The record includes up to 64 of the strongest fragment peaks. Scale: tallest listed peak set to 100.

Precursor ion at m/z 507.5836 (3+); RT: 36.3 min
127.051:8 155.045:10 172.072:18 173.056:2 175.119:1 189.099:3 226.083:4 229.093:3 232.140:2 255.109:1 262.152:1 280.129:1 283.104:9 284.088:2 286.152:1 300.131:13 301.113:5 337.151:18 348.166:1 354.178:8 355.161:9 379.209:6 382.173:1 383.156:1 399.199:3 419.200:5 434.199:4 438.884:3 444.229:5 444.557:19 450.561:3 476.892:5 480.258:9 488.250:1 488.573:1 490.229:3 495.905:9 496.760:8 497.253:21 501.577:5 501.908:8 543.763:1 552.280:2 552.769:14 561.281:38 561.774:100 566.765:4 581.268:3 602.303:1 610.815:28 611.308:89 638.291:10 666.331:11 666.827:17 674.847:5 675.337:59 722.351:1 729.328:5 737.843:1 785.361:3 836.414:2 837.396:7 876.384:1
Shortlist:
* GNQVERPQMTFGR at M+1, probability 30%
* GNEVERPQMTFGR, probability 25%
* GNQ[+0.9840]VERPQMTFGR, probability 20%
* GNQVERPQ[+0.9840]MTFGR, probability 15%
Precursor neutral mass: 1519.729 Da (M+1 peak)
Assignments (best match): 155.045 [b2-NH3] | 172.072 [b2] | 175.119 [y1] | 232.140 [y2] | 283.104 [b3-NH3] | 286.152 [internal ER] | 300.131 [b3] | 379.209 [y3] | 382.173 [b4-NH3] | 399.199 [b4] | 480.258 [y4] | 488.250 [y8-NH3²⁺] | 496.760 [y8²⁺] | 501.577 [precursor-NH3³⁺] | 501.908 [precursor-NH3³⁺ 13C] | 552.280 [y9-H2O²⁺] | 552.769 [y9-NH3²⁺] | 561.281 [y9²⁺] | 602.303 [y10-NH3²⁺] | 610.815 [y10²⁺] | 666.331 [b6-H2O] | 674.847 [y11²⁺] | 836.414 [y7]

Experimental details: Sample source (organism): Homo sapiens. Protease used: trypsin. Method used for fragmentation: HCD.